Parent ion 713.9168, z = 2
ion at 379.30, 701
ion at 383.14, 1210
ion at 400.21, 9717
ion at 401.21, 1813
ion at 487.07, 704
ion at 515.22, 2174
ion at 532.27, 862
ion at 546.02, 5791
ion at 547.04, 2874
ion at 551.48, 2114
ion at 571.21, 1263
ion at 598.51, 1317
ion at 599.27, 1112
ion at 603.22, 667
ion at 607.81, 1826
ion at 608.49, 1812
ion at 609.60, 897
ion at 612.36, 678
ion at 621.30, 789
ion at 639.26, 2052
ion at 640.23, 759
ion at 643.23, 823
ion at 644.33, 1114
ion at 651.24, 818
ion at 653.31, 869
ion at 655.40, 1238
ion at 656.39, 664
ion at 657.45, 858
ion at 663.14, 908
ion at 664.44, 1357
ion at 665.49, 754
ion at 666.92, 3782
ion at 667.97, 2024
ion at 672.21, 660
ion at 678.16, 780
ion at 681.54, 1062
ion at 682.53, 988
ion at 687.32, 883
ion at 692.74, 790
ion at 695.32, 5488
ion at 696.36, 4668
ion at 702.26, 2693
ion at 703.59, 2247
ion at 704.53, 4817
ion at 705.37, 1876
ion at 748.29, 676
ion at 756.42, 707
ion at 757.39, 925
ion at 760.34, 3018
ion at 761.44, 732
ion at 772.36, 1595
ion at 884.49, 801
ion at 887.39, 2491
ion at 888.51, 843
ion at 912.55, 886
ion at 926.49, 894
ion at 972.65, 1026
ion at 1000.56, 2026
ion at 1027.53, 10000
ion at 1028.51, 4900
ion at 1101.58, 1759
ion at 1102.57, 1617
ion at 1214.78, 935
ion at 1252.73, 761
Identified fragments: 400.21: y3, 515.22: y4, 643.23: y5, 772.36: y6, 887.39: y7, 1000.56: y8, 1101.58: y9, 551.48: y9 2+, 607.81: y10 2+, 664.44: y11 2+, 655.40: b6, 912.55: b8, 1027.53: b9, 1252.73: b11, 383.14: y3-NH3, 756.42: a7, 884.49: a8, 704.53: prec-H2O 2+, 401.21: y3 isotope, 656.39: b6 isotope, 888.51: y7 isotope, 1028.51: b9 isotope
Shortlist: {"VLLTLDEKDPKR": "high, 99%"}
Mods: none | Chemical formula: C63H111N17O20 | Precursor mass error: -0.1 ppm | Matched intensity: 45% | Order taken from the database: P10-K11

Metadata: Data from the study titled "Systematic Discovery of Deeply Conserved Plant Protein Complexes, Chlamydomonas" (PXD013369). Biological source: Chlamydomonas reinhardtii. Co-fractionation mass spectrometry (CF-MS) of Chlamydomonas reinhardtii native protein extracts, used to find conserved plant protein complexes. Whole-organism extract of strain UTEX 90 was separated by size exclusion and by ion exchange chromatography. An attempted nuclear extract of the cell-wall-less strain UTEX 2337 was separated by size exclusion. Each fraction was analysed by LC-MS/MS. Conditions of this sample: run type: fraction series; strain: UTEX 2337 (cell wall-less); material: whole cells; extract: nuclear extract (CelLytic PN kit); method: size exclusion fractionation (BioSep-SEC-s4000), Orbitrap Fusion; fraction: 14. The digest was prepared with trypsin. MS2 resolution: low (0.5 m/z tolerance).